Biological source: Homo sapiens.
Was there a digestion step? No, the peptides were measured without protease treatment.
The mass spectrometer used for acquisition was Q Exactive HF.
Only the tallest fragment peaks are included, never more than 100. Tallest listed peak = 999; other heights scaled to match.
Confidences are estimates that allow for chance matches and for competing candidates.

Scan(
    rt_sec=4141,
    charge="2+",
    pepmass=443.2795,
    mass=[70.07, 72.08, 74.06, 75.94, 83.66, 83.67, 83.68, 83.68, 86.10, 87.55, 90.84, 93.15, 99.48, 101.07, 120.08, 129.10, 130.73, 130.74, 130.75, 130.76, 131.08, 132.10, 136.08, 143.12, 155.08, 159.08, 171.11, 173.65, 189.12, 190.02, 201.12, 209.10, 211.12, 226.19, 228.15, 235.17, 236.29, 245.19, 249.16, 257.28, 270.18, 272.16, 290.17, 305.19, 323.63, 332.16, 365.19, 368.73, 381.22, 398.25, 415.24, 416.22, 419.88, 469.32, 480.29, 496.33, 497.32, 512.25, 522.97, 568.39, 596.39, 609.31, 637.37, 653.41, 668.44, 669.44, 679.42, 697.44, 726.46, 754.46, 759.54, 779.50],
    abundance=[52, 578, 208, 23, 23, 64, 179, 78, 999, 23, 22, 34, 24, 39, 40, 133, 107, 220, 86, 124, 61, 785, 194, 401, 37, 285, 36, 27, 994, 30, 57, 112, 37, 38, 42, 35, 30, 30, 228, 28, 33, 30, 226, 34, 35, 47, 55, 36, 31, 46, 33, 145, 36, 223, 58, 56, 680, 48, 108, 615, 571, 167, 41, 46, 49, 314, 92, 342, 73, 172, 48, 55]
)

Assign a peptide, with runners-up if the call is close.
ARLGVVTGL
Reliability: very strong

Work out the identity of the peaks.
72.08 [imm(V)] | 74.06 [imm(T)] | 86.10 [imm(L/I)] | 131.08 [int. TG-28] | 132.10 [y(1)] | 159.08 [int. TG] | 171.11 [y(2)-18] | 189.12 [y(2)] | 201.12 [int. VT] | 211.12 [b(2)-17] | 228.15 [b(2)] | 249.16 [b(5)^2+] | 270.18 [int. LGV] | 272.16 [y(3)-18] | 290.17 [y(3)] | 368.73 [b(8)-18^2+] | 381.22 [b(4)-17] | 398.25 [b(4)] | 469.32 [a(5)] | 480.29 [b(5)-17] | 497.32 [b(5)] | 568.39 [a(6)] | 596.39 [b(6)] | 669.44 [a(7)] | 679.42 [b(7)-18] | 697.44 [b(7)] | 726.46 [a(8)] | 754.46 [b(8)]

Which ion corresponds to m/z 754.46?
The peak at m/z 754.46 comes from b(8), that is, the first 8 residues (ARLGVVTG), charge 1+.

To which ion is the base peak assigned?
The identity of the m/z 86.10 peak is imm(L/I): the immonium ion of leucine or isoleucine.

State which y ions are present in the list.
y1, y2 and y3.